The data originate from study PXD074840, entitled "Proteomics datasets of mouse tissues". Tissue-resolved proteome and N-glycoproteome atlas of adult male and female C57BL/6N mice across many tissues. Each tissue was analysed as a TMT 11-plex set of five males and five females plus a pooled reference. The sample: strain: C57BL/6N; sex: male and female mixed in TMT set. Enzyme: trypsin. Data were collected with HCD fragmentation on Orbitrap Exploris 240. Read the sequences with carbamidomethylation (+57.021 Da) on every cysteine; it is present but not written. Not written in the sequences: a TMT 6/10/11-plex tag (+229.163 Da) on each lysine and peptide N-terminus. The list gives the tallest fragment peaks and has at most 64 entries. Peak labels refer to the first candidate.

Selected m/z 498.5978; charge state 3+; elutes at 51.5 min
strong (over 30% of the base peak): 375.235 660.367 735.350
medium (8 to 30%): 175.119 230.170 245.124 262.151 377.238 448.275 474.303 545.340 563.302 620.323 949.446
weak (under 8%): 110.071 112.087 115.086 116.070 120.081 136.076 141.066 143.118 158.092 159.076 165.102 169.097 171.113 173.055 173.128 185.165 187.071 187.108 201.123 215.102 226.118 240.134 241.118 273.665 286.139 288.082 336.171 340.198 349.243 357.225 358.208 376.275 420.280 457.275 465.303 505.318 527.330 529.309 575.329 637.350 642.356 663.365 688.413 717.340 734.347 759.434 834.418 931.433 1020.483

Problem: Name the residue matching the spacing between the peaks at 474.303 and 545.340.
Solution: Measured gap 71.037 versus residue mass 71.037: a match to alanine (A).

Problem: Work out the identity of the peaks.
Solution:
175.119 y1
262.151 y2
375.235 y3
474.303 y4
545.340 y5
660.367 y6
759.434 y7
377.238 b1
448.275 b2
563.302 b3
620.323 b4
735.350 b5
834.418 b6
949.446 b7
1020.483 b8
158.092 y1-NH3
245.124 y2-NH3
357.225 y3-H2O
358.208 y3-NH3
457.275 y4-NH3
527.330 y5-H2O
642.356 y6-H2O
717.340 b5-H2O
931.433 b7-H2O
349.243 a1
420.280 a2
143.118 internal AV-CO
159.076 internal AD-CO
171.113 internal AV
173.055 internal DG
173.128 internal LS-CO
187.071 internal AD
187.108 internal DV-CO
201.123 internal LS
215.102 internal DV
286.139 internal VDA
288.082 internal DGD
112.087 immonium R-NH3
120.081 immonium F
230.170 cleaved tag

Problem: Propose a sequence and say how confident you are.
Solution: FADGDVDAVLSR [0.99]

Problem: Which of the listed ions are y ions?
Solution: y1, y2, y3, y4, y5, y6 and y7.

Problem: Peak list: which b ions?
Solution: b1, b2, b3, b4, b5, b6, b7 and b8.

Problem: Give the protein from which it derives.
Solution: Cytosolic 10-formyltetrahydrofolate dehydrogenase (Aldh1l1, Q8R0Y6), residues 815 to 826.

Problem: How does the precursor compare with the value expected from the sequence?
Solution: The theoretical m/z is 498.5981, which gives an error of -0.6 ppm.